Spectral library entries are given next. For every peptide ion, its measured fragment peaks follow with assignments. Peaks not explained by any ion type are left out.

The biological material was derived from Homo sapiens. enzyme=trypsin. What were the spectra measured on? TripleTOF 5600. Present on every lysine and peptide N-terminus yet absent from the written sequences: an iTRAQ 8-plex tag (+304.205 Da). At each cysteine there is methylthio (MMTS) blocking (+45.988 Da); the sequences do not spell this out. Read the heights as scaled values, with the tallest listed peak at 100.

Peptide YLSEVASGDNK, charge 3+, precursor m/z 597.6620
	102.056; 7 = imm. E
	131.083; 3 = AS-CO internal
	136.077; 9 = imm. Y
	145.062; 6 = SG internal
	159.077; 5 = AS internal
	171.113; 3 = VA internal
	217.083; 7 = SE internal
	305.212; 24 = tag ion
	316.151; 3 = SEV internal
	374.130; 3 = SGDN internal
	440.282; 13 = a(1)
	451.317; 33 = y(1)
	468.275; 76 = b(1)
	548.329; 5 = y(2)-NH3
	553.360; 6 = a(2)
	565.364; 27 = y(2)
	581.359; 41 = b(2)
	650.383; 4 = b(3)-H2O
	663.355; 3 = y(3)-NH3
	668.390; 19 = b(3)
	680.390; 11 = y(3)
	720.385; 3 = y(4)-NH3
	737.408; 21 = y(4)
	769.435; 10 = a(4)
	779.426; 7 = b(4)-H2O
	797.433; 100 = b(4)
	806.426; 3 = y(5)-H2O
	807.415; 4 = y(5)-NH3
	824.440; 23 = y(5)
	877.470; 4 = y(6)-H2O
	895.480; 12 = y(6)
	896.494; 32 = b(5)
	967.534; 10 = b(6)
Match confidence: 0.99

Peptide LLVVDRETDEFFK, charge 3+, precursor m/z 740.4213
	418.296; 47 = b(1)
	451.310; 22 = y(1)
	531.375; 18 = b(2)
	598.387; 7 = y(2)
	630.453; 14 = b(3)
	844.547; 6 = b(5)
	874.497; 16 = y(4)
	1345.765; 7 = b(9)
	2219.248; 100 = precursor
Match confidence: 0.99

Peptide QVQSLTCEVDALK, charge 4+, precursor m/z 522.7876
	183.113; 4 = SL-H2O internal
	201.123; 6 = SL internal
	282.703; 5 = y(2)^2+
	305.211; 13 = tag ion
	380.096; 6 = TCE internal
	405.277; 6 = a(1)
	433.269; 85 = b(1)
	451.315; 100 = y(1)
	481.280; 4 = y(6)-NH3^2+
	504.346; 5 = a(2)
	532.343; 28 = b(2)
	564.397; 20 = y(2)
	635.446; 5 = y(3)
	660.393; 17 = b(3)
	729.421; 17 = b(4)-H2O
	747.434; 13 = b(4)
	750.461; 11 = y(4)
	860.509; 7 = b(5)
	943.554; 5 = b(6)-H2O
Match confidence: 0.99

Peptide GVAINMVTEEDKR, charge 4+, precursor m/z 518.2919
	104.053; 8 = imm. M
	158.091; 10 = y(1)-NH3
	175.119; 21 = y(1)
	305.211; 22 = tag ion
	362.232; 74 = b(1)
	433.308; 30 = a(2)
	461.302; 91 = b(2)
	504.339; 8 = a(3)
	532.337; 100 = b(3)
	607.414; 14 = y(2)
	645.427; 13 = b(4)
	713.368; 12 = y(9)^2+
	759.468; 25 = b(5)
	1081.582; 27 = y(6)
	1180.640; 12 = y(7)
	1311.689; 8 = y(8)
Match confidence: 0.99

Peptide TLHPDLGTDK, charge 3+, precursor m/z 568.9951
	110.072; 100 = imm. H
	185.093; 22 = PD-CO internal
	213.088; 70 = PD internal
	235.120; 5 = HP internal
	251.151; 5 = LH internal
	305.212; 14 = tag ion
	378.264; 4 = a(1)
	406.259; 67 = b(1)
	434.745; 16 = b(5)^2+
	451.317; 42 = y(1)
	491.347; 27 = a(2)
	501.331; 35 = b(2)-H2O
	519.343; 93 = b(2)
	525.291; 7 = y(7)^2+
	566.342; 20 = y(2)
	628.410; 4 = a(3)
	656.400; 63 = b(3)
	667.390; 12 = y(3)
	724.410; 40 = y(4)
	837.495; 10 = y(5)
Match confidence: 0.99